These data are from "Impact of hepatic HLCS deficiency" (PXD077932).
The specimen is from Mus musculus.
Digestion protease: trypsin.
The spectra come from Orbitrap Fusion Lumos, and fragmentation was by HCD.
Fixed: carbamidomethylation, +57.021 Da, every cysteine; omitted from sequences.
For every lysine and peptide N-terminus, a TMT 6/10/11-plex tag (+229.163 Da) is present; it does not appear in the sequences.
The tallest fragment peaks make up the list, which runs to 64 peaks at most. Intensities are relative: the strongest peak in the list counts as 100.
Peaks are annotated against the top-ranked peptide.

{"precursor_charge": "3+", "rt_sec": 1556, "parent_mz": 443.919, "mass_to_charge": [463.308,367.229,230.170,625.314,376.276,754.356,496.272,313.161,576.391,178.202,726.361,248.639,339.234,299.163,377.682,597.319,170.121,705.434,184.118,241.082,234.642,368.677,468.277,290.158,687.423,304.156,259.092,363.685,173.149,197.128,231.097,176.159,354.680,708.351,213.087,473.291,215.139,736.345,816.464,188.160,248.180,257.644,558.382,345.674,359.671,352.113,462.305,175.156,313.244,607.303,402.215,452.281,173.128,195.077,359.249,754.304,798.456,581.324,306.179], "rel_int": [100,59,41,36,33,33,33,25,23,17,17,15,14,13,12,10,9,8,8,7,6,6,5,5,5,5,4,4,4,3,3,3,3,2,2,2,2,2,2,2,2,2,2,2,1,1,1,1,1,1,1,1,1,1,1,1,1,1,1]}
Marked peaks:
b1^2+	184.118
tag ion	230.170
int EE-CO	231.097
int EE-H2O	241.082
b2^2+	248.639
int EE	259.092
b3-H2O^2+	304.156
b3^2+	313.161
a1	339.234
y1-NH3	359.249
b1	367.229
b4-H2O^2+	368.677
y1	376.276
b4^2+	377.682
y2	463.308
a2	468.277
b2	496.272
y3-H2O	558.382
y3	576.391
a3	597.319
b3-H2O	607.303
b3	625.314
y4-H2O	687.423
y4	705.434
a4	726.361
b4-H2O	736.345
b4	754.356
y5-H2O	816.464
Sequences that fit:
1. HEEELSK	firm, 99%
Mods: only the fixed ones
Chemical formula: C52[13C]8H98N12[15N]2O19
Theoretical neutral mass: 1328.7342 Da
Intensity explained: 84%
Cleavages seen: 6 of 6
Order not fixed by the main ion series: none